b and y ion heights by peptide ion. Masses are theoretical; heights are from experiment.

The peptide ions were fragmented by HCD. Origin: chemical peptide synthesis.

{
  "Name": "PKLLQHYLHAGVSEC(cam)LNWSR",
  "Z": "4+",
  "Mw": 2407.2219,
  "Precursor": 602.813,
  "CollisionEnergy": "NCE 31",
  "m_z": [175.119, 224.619, 226.155, 262.151, 281.640, 338.182, 339.239, 359.224, 377.554, 401.233, 418.198, 420.240, 440.756, 448.230, 452.323, 453.263, 482.273, 562.273, 565.827, 578.631, 580.382, 601.346, 629.856, 675.357, 679.391, 716.367, 717.441, 722.907, 728.365, 787.428, 835.388, 867.443, 880.504, 923.985, 964.431, 981.007, 993.588, 1051.463, 1130.647, 1201.684, 1357.774],
  "h": [13, 1, 12, 21, 3, 2, 5, 2, 2, 2, 6, 9, 2, 47, 3, 2, 8, 100, 9, 2, 2, 9, 24, 39, 29, 1, 3, 12, 3, 39, 19, 24, 2, 4, 4, 4, 5, 3, 4, 3, 2],
  "assignment": ["y1", "y3^2+", "b2", "y2", "y4^2+", "y5^2+", "b3", "b6^2+", "b9^3+", "b10^3+", "y6^2+", "b11^3+", "b7^2+", "y3", "b4", "b12^3+", "b13^3+", "y4", "b9^2+", "b15^3+", "b5", "b10^2+", "b11^2+", "y5", "b12^2+", "b18^3+", "b6", "b13^2+", "y18^3+", "b14^2+", "y6", "b15^2+", "b7", "b16^2+", "y7", "b17^2+", "b8", "y8", "b9", "b10", "b12"]
}

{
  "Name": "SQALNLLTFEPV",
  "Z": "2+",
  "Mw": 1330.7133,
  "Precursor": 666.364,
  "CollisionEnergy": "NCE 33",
  "m_z": [118.086, 215.139, 216.098, 287.135, 400.219, 491.250, 514.262, 627.346],
  "h": [5, 100, 7, 7, 2, 3, 3, 9],
  "assignment": ["y1", "y2", "b2", "b3", "b4", "y4", "b5", "b6"]
}

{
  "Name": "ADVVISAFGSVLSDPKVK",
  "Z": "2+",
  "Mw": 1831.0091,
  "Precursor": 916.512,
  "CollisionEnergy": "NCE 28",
  "m_z": [147.113, 187.071, 246.181, 286.140, 385.208, 471.329, 498.292, 515.301, 585.324, 586.356, 588.835, 624.353, 656.361, 667.869, 673.388, 724.411, 773.946, 786.472, 803.430, 823.480, 860.451, 885.540, 947.483, 972.572, 1029.594, 1046.552, 1159.636, 1176.662, 1247.699, 1334.731, 1361.695, 1447.816, 1546.884, 1685.911],
  "h": [5, 2, 5, 59, 80, 100, 26, 1, 11, 9, 1, 1, 9, 9, 19, 19, 13, 23, 9, 10, 6, 9, 3, 17, 65, 2, 5, 56, 31, 77, 4, 25, 1, 1],
  "assignment": ["y1", "b2", "y2", "b3", "b4", "y4", "b5", "y10^2+", "b6", "y5", "y11^2+", "y12^2+", "b7", "y13^2+", "y6", "y14^2+", "y15^2+", "y7", "b8", "y16^2+", "b9", "y8", "b10", "y9", "y10", "b11", "b12", "y11", "y12", "y13", "b14", "y14", "y15", "b17"]
}